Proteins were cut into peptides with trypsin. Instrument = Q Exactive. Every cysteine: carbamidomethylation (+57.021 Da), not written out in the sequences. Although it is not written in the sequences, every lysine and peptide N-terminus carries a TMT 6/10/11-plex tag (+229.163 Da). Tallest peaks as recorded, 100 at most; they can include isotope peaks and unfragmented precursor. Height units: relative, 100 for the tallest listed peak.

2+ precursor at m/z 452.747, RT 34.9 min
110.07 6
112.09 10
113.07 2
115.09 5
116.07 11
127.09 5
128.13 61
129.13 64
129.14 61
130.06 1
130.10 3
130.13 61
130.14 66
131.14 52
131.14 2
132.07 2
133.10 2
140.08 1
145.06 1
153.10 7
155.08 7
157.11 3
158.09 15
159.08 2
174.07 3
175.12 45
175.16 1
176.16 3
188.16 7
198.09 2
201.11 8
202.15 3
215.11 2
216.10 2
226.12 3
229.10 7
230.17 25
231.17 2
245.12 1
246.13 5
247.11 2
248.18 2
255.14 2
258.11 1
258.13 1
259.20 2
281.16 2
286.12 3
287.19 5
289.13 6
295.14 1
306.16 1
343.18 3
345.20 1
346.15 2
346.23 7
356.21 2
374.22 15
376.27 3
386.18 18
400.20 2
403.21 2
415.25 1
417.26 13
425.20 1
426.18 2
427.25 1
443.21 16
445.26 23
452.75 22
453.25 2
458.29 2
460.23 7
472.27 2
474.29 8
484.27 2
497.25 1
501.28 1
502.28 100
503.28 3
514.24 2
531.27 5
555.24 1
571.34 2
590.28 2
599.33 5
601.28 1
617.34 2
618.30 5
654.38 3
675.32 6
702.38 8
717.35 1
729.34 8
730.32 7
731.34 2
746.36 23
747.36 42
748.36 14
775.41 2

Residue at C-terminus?
That is arginine (R).

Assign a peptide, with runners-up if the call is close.
1. GSAGPMR, 0.99

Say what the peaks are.
175.12 = y1+; 306.16 = y2+; 403.21 = y3+; 460.23 = y4+; 531.27 = y5+; 618.30 = y6+; 287.19 = b1+; 374.22 = b2+; 445.26 = b3+; 502.28 = b4+; 599.33 = b5+; 157.11 = y1-H2O+; 158.09 = y1-NH3+; 289.13 = y2-NH3+; 386.18 = y3-NH3+; 443.21 = y4-NH3+; 514.24 = y5-NH3+; 601.28 = y6-NH3+; 356.21 = b2-H2O+; 427.25 = b3-H2O+; 484.27 = b4-H2O+; 259.20 = a1+; 346.23 = a2+; 417.26 = a3+; 474.29 = a4+; 571.34 = a5+; 452.75 = prec++; 127.09 = internal GP-CO; 155.08 = internal GP; 159.08 = internal SA; 198.09 = internal SAG-H2O; 201.11 = internal PM-CO; 216.10 = internal SAG; 226.12 = internal AGP; 229.10 = internal PM; 286.12 = internal GPM; 112.09 = Imm-R-NH3; 230.17 = whole tag; 128.13 = reporter ion; 129.13 = reporter ion; 129.14 = reporter ion; 130.13 = reporter ion; 130.14 = reporter ion; 131.14 = reporter ion; 131.14 = reporter ion; 231.17 = whole tag isotope; 453.25 = prec++ isotope; 503.28 = b4+ isotope

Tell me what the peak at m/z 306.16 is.
m/z 306.16 is identified as y2+, representing the last 2 residues (MR), charge 1+.

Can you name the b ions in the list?
b1, b2, b3, b4 and b5.